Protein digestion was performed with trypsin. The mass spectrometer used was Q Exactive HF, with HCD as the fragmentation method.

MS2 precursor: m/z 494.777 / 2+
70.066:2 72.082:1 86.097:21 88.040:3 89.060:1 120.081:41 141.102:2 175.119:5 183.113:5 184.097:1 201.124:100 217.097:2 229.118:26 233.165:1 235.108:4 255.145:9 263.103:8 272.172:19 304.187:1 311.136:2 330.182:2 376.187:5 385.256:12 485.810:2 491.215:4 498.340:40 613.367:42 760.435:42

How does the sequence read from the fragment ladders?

The precursor sits at m/z 494.777 with charge 2+, so the neutral mass is 987.539 Da.

Reading from the C-terminal end, the y series starts at water plus a proton (19.018):
y1 175.119: +156.101 = R
y2 272.172: +97.053 = P
y3 385.256: +113.084 = L/I
y4 498.340: +113.084 = L/I
y5 613.367: +115.027 = D
y6 760.435: +147.068 = F
From the last y ion to the intact peptide (MH+): 228.11 = a gap (could be D + L/I, or E + V, or M + P, in either order)

The b ladder begins at 1.007 (a proton) and is read from the N-terminus:
b2 229.118: +228.111 = a gap (could be D + L/I, or E + V, or M + P, in either order)
b3 376.187: +147.069 = F
b4 491.215: +115.028 = D

Combined: <gap 228.111>FDLLPR. These steps give only the mass of each gap. Mass does not tell L from I, so L stands for either.

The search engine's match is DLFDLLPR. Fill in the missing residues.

DL weighs 228.111, for the gap of 228.111.
Its calculated mass is 987.539 Da, and the precursor gives 987.539.

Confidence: 99%
Explained peaks: 70.066 -> imm. P | 86.097 -> imm. L/I | 88.040 -> a1 | 120.081 -> imm. F | 175.119 -> y1 | 201.124 -> a2 | 229.118 -> b2 | 235.108 -> int FD-CO | 255.145 -> y2-NH3 | 263.103 -> int FD | 272.172 -> y2 | 376.187 -> b3 | 385.256 -> y3 | 491.215 -> b4 | 498.340 -> y4 | 613.367 -> y5 | 760.435 -> y6